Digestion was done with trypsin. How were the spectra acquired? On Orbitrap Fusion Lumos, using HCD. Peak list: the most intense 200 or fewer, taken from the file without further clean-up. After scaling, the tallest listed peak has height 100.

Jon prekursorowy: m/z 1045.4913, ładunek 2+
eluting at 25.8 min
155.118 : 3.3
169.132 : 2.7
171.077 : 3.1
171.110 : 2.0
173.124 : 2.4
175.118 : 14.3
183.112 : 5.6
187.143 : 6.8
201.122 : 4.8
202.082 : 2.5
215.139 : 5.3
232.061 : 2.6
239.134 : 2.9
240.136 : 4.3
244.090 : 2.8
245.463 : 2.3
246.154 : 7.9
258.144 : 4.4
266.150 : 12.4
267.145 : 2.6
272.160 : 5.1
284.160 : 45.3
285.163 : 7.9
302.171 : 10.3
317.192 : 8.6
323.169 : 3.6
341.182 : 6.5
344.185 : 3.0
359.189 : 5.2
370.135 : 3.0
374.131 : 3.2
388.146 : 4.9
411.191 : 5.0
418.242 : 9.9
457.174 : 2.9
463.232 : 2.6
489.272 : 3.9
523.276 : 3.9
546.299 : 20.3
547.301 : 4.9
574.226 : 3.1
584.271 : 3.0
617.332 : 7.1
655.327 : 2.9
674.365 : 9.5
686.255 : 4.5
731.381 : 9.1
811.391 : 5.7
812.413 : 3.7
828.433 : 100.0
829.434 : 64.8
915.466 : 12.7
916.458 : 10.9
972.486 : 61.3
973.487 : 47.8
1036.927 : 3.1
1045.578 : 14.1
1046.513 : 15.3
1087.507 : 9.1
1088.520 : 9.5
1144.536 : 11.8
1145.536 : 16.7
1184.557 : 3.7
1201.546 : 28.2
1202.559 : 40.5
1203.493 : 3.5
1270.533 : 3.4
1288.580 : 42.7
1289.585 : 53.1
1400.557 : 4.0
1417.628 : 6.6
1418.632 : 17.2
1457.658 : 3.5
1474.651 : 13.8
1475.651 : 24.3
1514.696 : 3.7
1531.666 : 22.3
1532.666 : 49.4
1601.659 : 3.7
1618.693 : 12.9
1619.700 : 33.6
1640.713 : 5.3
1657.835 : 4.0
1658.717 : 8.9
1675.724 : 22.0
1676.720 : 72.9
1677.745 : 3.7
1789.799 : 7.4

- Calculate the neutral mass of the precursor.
  M = (m/z − 1.00728) × 2 = 2088.968 Da.

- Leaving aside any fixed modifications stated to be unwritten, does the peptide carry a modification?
  None.

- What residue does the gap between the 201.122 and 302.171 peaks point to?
  Difference 101.049, in line with threonine (T) (residue mass 101.048).

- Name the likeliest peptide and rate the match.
  LSTLGSGGESGGDGSPGGAGATAAR (confidence 99%)

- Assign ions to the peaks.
  828.433: y10, 829.434: y10 isotope, 972.486: y12, 1289.585: y16 isotope, 973.487: y12 isotope, 284.160: b3-18, 1288.580: y16, 1202.559: y15 isotope, 1201.546: y15, 1475.651: y18 isotope, 1531.666: y19, 1675.724: y21, 546.299: y6, 1145.536: y14 isotope, 175.118: y1, 1474.651: y18, 1618.693: y20, 915.466: y11, 1144.536: y14, 302.171: b3, 418.242: y4, 1088.520: y13 isotope, 674.365: y8, 1087.507: y13, 731.381: y9, 1658.717: y21-17, 317.192: y3, 246.154: y2, 285.163: b3-18 isotope, 617.332: y7, 187.143: internal TL-28, 1417.628: y17, 811.391: y10-17, 183.112: b2-18, 215.139: internal TL, 359.189: internal STLG, 272.160: internal TLG, 547.301: y6 isotope, 201.122: b2, 258.144: internal LGS, 489.272: y5, 1601.659: y20-17, 202.082: internal GSG

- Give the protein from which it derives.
  Membrane-associated progesterone receptor component 2 (Pgrmc2, Q80UU9), residues 10 to 34.